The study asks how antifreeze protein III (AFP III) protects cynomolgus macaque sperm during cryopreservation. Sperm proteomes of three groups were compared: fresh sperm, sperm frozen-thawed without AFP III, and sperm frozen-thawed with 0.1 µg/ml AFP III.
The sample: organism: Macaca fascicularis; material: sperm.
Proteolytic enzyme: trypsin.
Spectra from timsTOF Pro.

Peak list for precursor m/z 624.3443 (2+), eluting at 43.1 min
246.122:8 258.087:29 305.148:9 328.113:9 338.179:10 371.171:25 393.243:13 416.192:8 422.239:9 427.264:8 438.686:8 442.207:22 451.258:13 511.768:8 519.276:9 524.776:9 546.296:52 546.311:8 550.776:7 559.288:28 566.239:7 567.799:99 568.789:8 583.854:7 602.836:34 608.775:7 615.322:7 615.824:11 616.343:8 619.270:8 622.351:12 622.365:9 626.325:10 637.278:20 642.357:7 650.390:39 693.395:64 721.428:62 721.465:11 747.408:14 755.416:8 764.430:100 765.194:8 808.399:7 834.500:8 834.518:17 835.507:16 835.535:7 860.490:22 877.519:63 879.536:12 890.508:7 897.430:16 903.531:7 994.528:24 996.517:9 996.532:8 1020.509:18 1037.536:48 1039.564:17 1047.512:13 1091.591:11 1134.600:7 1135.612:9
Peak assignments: {"y2": 338.18, "y3": 451.26, "y4": 622.37, "y5": 693.40, "y6": 764.43, "y7": 877.52, "y8": 1037.54, "y8^2+": 519.28, "y9": 1134.60, "y9^2+": 567.80, "b3": 371.17, "b6": 626.33, "y6-NH3": 747.41, "y7-NH3": 860.49, "y8-NH3": 1020.51, "y9-NH3^2+": 559.29, "p-NH3^2+": 615.82, "int. PC(+57.02)": 258.09, "int. C(+57.02)IAA": 416.19, "int. IAAK(+43.01)": 427.26, "int. PC(+57.02)IA": 442.21, "y9 iso1": 1135.61}
Candidates, best first:
#1 LPC(+57.02)IAAK(+43.01)IYR | 0.90
PTMs: carbamidomethylation on C3 and carbamylation on K7
Calculated mass: 1246.6856 Da
Precursor mass error: -9.3 ppm
Explained intensity: 52%
Cleavages seen: 8 of 9
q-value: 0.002
Neutral mass: 1246.674 Da
Order taken from the database: Y9-R10